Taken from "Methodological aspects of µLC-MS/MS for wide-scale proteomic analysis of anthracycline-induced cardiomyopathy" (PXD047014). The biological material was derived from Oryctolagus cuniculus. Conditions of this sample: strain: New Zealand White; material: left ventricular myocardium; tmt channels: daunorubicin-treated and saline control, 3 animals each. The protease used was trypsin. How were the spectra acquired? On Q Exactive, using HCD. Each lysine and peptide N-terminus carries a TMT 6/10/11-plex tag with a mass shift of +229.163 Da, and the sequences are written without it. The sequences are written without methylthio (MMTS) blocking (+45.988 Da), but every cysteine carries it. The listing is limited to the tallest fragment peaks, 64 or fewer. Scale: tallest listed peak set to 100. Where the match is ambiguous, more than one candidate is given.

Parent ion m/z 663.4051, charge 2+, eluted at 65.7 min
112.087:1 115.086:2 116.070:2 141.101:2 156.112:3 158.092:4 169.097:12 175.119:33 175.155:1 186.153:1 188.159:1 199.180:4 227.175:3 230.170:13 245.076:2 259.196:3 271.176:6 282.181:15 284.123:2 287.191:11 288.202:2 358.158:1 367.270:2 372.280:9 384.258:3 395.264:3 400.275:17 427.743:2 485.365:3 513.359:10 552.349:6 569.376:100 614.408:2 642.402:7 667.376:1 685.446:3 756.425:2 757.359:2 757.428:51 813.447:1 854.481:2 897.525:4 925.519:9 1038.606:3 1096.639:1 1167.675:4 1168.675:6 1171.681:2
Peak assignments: 175.12 y1, 288.20 y2, 569.38 y5, 813.45 y7, 287.19 b1, 400.28 b2, 513.36 b3, 642.40 b4, 757.43 b5, 854.48 b6, 925.52 b7, 1038.61 b8, 158.09 y1-NH3, 271.18 y2-NH3, 384.26 y3-NH3, 552.35 y5-NH3, 667.38 y6-NH3, 259.20 a1, 372.28 a2, 485.37 a3, 614.41 a4, 897.53 a7, 141.10 internal PA-CO, 169.10 internal PA, 199.18 internal LI-CO, 227.18 internal LI, 245.08 internal ED, 282.18 internal PAL, 284.12 internal DPA, 358.16 internal IED, 395.26 internal PALI, 112.09 imm R-NH3, 230.17 cleaved tag
Top candidate: GLIEDPALIR, probability 0.99
Precursor mass error: +2.9 ppm; Bonds covered: 9 of 9; Measured neutral mass: 1324.796 Da; Order not fixed by the main ion series: none